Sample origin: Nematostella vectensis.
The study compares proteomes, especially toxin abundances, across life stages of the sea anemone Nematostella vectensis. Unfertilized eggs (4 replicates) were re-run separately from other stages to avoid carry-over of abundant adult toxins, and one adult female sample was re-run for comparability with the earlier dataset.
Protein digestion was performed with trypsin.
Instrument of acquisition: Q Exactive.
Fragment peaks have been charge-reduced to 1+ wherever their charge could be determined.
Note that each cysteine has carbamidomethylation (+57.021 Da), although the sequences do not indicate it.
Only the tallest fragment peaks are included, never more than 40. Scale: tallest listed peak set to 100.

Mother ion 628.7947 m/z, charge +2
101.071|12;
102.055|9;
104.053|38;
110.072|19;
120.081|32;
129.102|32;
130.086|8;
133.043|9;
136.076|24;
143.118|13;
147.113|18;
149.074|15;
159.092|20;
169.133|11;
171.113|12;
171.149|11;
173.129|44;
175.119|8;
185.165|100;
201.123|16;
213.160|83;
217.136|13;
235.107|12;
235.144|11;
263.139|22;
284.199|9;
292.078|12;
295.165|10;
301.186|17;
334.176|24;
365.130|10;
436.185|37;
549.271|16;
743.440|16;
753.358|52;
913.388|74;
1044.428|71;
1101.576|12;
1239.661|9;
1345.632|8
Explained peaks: 147.113 y_1 | 436.185 y_3 | 549.271 y_4 | 753.358 y_6 | 913.388 y_7 | 1044.428 y_8 | 213.160 b_2 | 129.102 y_1-18 | 130.086 y_1-17 | 185.165 a_2 | 292.078 internal MC | 365.130 internal CGF | 102.055 imm. E | 104.053 imm. M | 120.081 imm. F | 133.043 imm. C(cam)
Putative peptide: VLMCGFICEK
Chance of being right: 0.99
Next best: -
Mods: only the fixed ones | Chemical formula: C54H89N13O15S3 | Calculated mass: 1255.5763 Da | Intensity explained: 62% | Bonds covered: 6 of 9 | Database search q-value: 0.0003 | From protein: C-type lectin domain-containing protein (NEMVEDRAFT_v1g88150, A7RNP4) | Residues: 129-138 | Protein's organism: Nematostella vectensis | Measured neutral mass: 1255.575 Da